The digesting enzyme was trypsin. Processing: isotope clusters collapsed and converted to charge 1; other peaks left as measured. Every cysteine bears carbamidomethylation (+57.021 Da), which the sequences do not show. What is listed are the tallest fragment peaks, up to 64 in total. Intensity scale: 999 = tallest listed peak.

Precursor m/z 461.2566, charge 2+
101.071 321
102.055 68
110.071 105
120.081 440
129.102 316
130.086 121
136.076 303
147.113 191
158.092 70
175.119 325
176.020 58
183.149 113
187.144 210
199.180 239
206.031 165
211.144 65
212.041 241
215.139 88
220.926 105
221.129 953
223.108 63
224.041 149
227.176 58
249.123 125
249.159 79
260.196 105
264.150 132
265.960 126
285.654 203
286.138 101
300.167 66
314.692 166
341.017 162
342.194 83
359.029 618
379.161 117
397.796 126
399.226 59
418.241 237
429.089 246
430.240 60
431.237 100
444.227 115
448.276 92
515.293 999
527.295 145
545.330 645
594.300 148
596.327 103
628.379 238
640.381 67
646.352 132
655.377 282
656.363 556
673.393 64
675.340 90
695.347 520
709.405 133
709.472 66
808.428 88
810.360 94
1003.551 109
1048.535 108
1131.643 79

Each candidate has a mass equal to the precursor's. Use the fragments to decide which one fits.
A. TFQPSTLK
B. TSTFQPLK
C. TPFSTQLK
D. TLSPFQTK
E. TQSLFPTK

A - TFQPSTLK.

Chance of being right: 99%
Peak assignments:
- 221.13: a(2)
- 545.33: y(5)
- 656.36: y(6)-NH3
- 120.08: imm(F)
- 101.07: imm(Q)
- 129.10: y(1)-H2O
- 655.38: y(6)-H2O
- 147.11: y(1)
- 249.12: b(2)
- 130.09: y(1)-NH3
- 260.20: y(2)
- 286.14: PST internal
- 448.28: y(4)
- 673.39: y(6)
- 399.23: PSTL internal